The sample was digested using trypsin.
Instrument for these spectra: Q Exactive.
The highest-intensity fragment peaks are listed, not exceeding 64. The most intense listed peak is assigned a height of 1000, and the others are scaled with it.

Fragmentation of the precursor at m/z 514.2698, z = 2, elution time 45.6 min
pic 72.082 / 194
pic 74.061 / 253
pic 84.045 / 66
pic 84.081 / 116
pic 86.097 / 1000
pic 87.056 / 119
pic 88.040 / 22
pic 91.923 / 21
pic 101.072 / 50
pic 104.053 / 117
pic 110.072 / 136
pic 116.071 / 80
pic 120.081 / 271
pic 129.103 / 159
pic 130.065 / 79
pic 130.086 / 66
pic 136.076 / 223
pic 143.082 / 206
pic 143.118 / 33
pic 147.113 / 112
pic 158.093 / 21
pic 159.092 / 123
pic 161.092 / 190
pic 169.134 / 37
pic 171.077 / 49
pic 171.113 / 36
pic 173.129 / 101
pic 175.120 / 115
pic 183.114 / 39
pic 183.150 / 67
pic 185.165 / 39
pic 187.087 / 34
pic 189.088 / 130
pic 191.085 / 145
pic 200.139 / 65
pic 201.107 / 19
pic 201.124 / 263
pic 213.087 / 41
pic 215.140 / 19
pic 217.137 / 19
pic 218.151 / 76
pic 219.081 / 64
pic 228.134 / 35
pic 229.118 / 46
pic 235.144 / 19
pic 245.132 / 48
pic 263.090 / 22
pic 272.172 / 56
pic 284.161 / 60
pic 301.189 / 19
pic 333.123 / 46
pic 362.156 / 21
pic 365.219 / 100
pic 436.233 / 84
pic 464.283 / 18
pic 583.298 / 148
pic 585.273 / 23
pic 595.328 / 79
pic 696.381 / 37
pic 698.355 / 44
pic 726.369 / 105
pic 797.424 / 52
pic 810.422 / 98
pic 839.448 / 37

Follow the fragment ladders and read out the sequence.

Precursor m/z = 514.2698, charge = 2+, neutral mass = 1026.525 Da.

For the y series, read from the C-terminus and start from water plus a proton (19.018):
y1 147.113: +128.095 = K
y2 218.151: +71.038 = A
y3 365.219: +147.068 = F
y4 464.283: +99.064 = V
y5 595.328: +131.045 = M
y6 726.369: +131.041 = M
y7 839.448: +113.079 = L/I
Mass difference, last y ion to MH+: 188.08 = possibly S + T (order not shown)

Combined: {188.08}LMMVFAK. These steps give only the mass of each gap. Each L may be isoleucine.

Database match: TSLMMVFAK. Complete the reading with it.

TS weighs 188.080, for the gap of 188.08.
Calculated mass 1026.524 Da; observed 1026.525 Da.

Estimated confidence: very strong, 99%
Ion assignments:
y1 147.113
y2 218.151
y3 365.219
y4 464.283
y5 595.328
y6 726.369
y7 839.448
b2 189.088
y1-H2O 129.103
y1-NH3 130.086
y2-H2O 200.139
y2-NH3 201.124
b2-H2O 171.077
b3-H2O 284.161
a1 74.061
a2 161.092
internal LM-CO 217.137
internal LM 245.132
internal MM 263.090
internal MMV 362.156
immonium V 72.082
immonium K-NH3 84.081
immonium L/I 86.097
immonium M 104.053
immonium F 120.081
Probably co-isolated: SMNIFGGFR (2+, m/z 514.76): y1 175.120, b2 219.081, b3 333.123, y4 436.233, y5 583.298, y6 696.381, y7 810.422